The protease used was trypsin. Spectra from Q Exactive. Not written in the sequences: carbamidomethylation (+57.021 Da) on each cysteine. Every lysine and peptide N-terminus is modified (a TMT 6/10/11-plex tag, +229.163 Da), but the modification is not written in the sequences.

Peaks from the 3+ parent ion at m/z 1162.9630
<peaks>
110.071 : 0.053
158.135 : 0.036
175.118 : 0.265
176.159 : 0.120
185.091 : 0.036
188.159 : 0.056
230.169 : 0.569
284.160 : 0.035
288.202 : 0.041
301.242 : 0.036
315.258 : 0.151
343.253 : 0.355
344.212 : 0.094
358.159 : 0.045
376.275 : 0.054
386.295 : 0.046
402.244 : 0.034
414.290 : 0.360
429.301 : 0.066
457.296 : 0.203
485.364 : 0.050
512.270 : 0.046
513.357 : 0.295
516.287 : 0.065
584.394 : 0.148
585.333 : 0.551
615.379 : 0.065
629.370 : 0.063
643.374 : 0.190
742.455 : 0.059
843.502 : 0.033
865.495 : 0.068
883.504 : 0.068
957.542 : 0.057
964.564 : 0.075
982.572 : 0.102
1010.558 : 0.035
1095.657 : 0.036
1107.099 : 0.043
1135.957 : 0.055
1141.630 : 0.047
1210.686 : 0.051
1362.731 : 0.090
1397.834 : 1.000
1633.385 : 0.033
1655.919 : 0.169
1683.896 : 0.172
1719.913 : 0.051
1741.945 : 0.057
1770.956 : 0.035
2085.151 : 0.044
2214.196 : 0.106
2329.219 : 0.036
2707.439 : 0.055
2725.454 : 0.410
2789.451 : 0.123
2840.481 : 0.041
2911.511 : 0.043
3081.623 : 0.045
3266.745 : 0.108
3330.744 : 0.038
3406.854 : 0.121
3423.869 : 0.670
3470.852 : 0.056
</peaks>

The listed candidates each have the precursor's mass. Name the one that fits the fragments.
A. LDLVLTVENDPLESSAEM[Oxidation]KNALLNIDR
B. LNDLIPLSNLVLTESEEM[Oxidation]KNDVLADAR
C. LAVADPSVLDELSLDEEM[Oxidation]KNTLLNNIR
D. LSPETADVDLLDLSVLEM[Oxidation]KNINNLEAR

C = LAVADPSVLDELSLDEEM[Oxidation]KNTLLNNIR. The matched b and y ions number 3 for A, 4 for B, 17 for C and 2 for D.

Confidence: 99%
Peak identities: 175.118 y1; 230.169 whole tag; 284.160 int PSV; 288.202 y2; 315.258 a1; 343.253 b1; 358.159 int LDE; 386.295 a2; 402.244 y3; 414.290 b2; 485.364 a3; 512.270 int PSVLD; 513.357 b3; 516.287 y4; 584.394 b4; 629.370 y5; 742.455 y6; 843.502 y7; 865.495 b7-H2O; 883.504 b7; 957.542 y8; 964.564 b8-H2O; 982.572 b8; 1095.657 b9; 1141.630 precursor-CH4SO 3+; 1210.686 b10; 1397.834 y10-CH4SO; 1655.919 y12-CH4SO; 1719.913 y12; 1770.956 y13-CH4SO; 2840.481 b22-H2O